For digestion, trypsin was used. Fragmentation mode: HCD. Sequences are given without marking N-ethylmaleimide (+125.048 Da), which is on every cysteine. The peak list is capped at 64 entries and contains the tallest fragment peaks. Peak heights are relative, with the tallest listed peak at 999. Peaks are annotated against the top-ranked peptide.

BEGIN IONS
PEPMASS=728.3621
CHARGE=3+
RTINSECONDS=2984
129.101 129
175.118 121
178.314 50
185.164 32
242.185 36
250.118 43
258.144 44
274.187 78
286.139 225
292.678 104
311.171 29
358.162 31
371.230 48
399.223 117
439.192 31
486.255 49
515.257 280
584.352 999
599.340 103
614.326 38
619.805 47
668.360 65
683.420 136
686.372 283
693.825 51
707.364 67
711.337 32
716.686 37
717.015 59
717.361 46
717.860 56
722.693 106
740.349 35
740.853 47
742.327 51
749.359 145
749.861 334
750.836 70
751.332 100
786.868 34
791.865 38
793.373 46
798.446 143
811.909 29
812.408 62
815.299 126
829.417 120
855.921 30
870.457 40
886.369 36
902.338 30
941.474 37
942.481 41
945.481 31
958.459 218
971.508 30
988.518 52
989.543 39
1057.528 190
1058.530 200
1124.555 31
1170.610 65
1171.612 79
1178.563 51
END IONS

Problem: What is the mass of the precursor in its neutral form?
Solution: Mass (neutral) 2182.064 Da, computed as (m/z − 1.00728) × 3.

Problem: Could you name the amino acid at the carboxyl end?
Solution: Arginine, symbol R.

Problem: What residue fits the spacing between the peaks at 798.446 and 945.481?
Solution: The distance between the peaks is 147.035, which fits the residue mass of methionine (M) with oxidation, 147.035.

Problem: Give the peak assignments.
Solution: 175.118 [y1+]; 274.187 [y2+]; 584.352 [y5+]; 292.678 [y5++]; 683.420 [y6+]; 798.446 [y7+]; 945.481 [y8+]; 749.359 [y13++]; 242.185 [b2+]; 371.230 [b3+]; 486.255 [b4+]; 599.340 [b5+]; 686.372 [b6+]; 870.457 [b8+]; 971.508 [b9+]; 1124.555 [b10+]; 619.805 [b11++]; 750.836 [b13++]; 717.361 [y13-CH4SO++]; 740.349 [y13-H2O++]; 668.360 [b6-H2O+]; 742.327 [b13-NH3++]; 722.693 [prec-NH3+++]; 286.139 [internal PST]; 311.171 [internal VPN]; 358.162 [internal LED]; 439.192 [internal PSTH(+15.99)]; 717.860 [y13-CH4SO++ iso1]; 740.853 [y13-H2O++ iso1]; 751.332 [b13++ iso1]

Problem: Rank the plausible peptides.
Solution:
1. KLEDLSPSTH(+15.99)NM(+15.99)DVPNVVR [90%]

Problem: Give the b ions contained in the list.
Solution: b2, b3, b4, b5, b6, b8, b9, b10, b11 and b13.

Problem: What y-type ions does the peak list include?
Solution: y1, y2, y5, y6, y7, y8 and y13.

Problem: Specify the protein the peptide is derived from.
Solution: Translation initiation factor 5A (Rt10032_c22g6560, A0A511KQB3, Rhodotorula toruloides), residues 49 to 67; the same sequence is also encoded elsewhere (other genes: 3).

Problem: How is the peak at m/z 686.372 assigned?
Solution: The annotation at m/z 686.372 is b6+, which stands for the first 6 residues (KLEDLS), charge 1+.